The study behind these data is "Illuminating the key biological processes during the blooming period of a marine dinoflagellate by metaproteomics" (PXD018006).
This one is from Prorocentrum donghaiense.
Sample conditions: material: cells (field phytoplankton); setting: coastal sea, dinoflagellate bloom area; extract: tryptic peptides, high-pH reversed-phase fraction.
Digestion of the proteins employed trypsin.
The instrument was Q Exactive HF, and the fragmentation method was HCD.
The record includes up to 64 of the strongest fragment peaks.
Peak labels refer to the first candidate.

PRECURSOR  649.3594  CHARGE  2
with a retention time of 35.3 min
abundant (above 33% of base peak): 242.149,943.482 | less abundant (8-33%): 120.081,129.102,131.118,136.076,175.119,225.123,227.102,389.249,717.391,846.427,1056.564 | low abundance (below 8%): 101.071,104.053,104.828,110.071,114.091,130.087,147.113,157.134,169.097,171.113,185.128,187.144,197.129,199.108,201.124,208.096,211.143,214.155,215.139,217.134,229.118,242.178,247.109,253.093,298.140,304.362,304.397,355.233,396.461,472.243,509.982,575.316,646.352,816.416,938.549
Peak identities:
175.119,y1 +R
389.249,y3 +TL
575.316,y5 +AD
646.352,y6 +A
717.391,y7 +A
846.427,y8 +E
943.482,y9 +P
472.243,y9++
1056.564,y10 +L
242.149,b2 +LQ
355.233,b3 +L
225.123,b2-NH3
214.155,a2
187.144,TL-CO internal
197.129,TL-H2O internal
199.108,PE-CO internal
211.143,LP internal
215.139,TL internal
227.102,PE internal
298.140,PEA internal
101.071,immonium Q
Rank 1: LQLPEAAADTLR (very strong)
Modified residues: none | Share of listed intensity explained: 72% | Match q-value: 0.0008 | Protein match: Peptidylprolyl isomerase (PCOR1329_LOCUS58001, A0ABN9VJY9)